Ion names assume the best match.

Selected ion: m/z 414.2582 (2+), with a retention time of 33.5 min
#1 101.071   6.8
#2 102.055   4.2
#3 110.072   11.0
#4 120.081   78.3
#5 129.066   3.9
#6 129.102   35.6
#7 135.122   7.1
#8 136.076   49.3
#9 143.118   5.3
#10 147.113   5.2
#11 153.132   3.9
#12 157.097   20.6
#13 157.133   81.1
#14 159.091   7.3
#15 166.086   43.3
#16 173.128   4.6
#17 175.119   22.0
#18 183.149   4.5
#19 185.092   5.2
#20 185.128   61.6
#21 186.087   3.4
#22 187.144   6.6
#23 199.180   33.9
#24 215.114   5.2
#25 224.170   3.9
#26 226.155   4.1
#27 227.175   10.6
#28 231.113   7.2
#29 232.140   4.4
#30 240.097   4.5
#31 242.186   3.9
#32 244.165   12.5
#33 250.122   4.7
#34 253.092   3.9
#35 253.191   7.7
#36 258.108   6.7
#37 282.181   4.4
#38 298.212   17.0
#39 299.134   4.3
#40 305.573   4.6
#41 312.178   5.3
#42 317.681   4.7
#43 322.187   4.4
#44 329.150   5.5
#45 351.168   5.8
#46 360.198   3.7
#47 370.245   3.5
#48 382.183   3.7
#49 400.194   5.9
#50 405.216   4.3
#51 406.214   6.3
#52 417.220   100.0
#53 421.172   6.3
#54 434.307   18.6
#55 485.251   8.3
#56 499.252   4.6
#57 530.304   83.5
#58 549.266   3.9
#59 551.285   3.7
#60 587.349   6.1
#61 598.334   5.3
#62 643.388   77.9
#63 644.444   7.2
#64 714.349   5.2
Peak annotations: {"175.119": "y1 +R", "232.140": "y2 +G", "360.198": "y3 +Q", "417.220": "y4 +G", "530.304": "y5 +I", "643.388": "y6 +L", "185.128": "b2 +AL", "298.212": "b3 +L", "215.114": "y2-NH3", "400.194": "y4-NH3", "157.133": "a2", "186.087": "int GQ", "199.180": "int LL-CO", "227.175": "int LL", "101.071": "immonium Q"}
Likeliest peptide: ALLIGQGR (near certain)
Modified residues: none
Calculated mass: 826.5025 Da
Precursor mass error: -0.8 ppm
Intensity explained: 52%
Cleavages seen: 6 of 7
Protein's organism: Mus musculus

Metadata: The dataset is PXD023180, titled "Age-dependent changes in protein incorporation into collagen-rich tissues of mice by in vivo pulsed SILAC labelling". The specimen is from Mus musculus. Experimental condition: treatment: pulsed SILAC heavy lysine diet. Cleavage enzyme: trypsin. Fragmentation technique: HCD.